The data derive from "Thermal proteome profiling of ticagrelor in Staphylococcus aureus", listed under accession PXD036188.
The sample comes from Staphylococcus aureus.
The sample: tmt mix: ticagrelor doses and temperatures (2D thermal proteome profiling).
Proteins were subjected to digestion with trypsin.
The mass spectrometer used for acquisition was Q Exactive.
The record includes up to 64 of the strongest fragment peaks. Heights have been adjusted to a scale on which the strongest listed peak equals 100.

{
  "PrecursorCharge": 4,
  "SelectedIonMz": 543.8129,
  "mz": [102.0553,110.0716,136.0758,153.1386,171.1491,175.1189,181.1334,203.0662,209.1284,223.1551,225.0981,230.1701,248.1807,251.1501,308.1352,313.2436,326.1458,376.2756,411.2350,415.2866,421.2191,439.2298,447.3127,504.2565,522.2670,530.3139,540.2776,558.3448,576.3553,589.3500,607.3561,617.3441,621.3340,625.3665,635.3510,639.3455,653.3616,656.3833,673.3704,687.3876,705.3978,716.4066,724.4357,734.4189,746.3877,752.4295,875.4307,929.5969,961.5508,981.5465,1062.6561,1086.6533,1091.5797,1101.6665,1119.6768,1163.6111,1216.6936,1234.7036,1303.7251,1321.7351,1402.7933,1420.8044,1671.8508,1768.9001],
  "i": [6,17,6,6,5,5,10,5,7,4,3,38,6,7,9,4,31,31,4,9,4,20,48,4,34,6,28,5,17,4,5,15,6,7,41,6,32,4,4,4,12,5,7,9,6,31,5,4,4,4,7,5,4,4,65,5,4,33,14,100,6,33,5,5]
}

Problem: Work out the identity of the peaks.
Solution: y1 at 376.2756 | y2 at 447.3127 | y3 at 576.3553 | y4 at 705.3978 | y5 at 1062.6561 | y6 at 1119.6768 | y7 at 1234.7036 | y8 at 1321.7351 | y9 at 1420.8044 | b3 at 326.1458 | b4 at 439.2298 | b5 at 540.2776 | b6 at 653.3616 | b7 at 752.4295 | b12 2+ at 734.4189 | y3-H2O at 558.3448 | y4-H2O at 687.3876 | y6-H2O at 1101.6665 | y7-H2O at 1216.6936 | y8-H2O at 1303.7251 | y9-H2O at 1402.7933 | b3-H2O at 308.1352 | b4-H2O at 421.2191 | b5-H2O at 522.2670 | b6-H2O at 635.3510 | a4 at 411.2350 | a6 at 625.3665 | a7 at 724.4357 | int SD at 203.0662 | int HI-CO at 223.1551 | int SH at 225.0981 | int HI at 251.1501 | int GK[TMT6plex] at 415.2866 | int DGK[TMT6plex] at 530.3139 | int SDGK[TMT6plex] at 617.3441 | int GK[TMT6plex]EE at 673.3704 | immonium E at 102.0553 | immonium H at 110.0716 | whole tag at 230.1701

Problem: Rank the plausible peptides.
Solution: TSHITIVVSDGK[TMT6plex]EEAK[TMT6plex] [0.99]